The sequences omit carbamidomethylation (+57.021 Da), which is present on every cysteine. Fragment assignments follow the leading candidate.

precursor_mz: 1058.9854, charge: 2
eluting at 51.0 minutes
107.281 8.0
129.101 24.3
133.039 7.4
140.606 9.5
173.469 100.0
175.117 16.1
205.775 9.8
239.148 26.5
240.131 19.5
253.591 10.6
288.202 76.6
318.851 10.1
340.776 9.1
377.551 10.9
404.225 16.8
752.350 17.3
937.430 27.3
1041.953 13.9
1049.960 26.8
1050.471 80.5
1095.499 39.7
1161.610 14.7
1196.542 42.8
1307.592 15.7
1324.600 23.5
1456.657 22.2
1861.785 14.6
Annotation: y2 288.202; y11 1196.542; y10 1095.499; y8 937.430; prec-H2O^2+ 1049.960; b2-H2O 239.148; y12 1324.600; b2-NH3 240.131; y6 752.350; b3 404.225; y1 175.117
Putative IDs:
* QKFEEMQTSAGQYGEDLR	90%
Modified residues: none | Elemental formula: C89H137N25O33S | Precursor mass error: +1.5 ppm | Species: Labeo rohita | Order taken from the database: Q1-F3, E4-M6, S9-A10, G11-Q12, Y13-D16

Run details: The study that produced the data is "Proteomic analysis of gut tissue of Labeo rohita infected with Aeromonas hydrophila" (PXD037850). Origin (species): Labeo rohita. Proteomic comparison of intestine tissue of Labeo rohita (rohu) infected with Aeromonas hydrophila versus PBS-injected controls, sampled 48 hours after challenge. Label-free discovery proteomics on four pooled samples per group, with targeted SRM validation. Sample conditions: material: intestine tissue; treatment: vehicle (PBS injection); time: 48 hours post infection. Proteins were proteolysed with trypsin. The peptide ions were fragmented by HCD; the mass spectrometer was Orbitrap Fusion.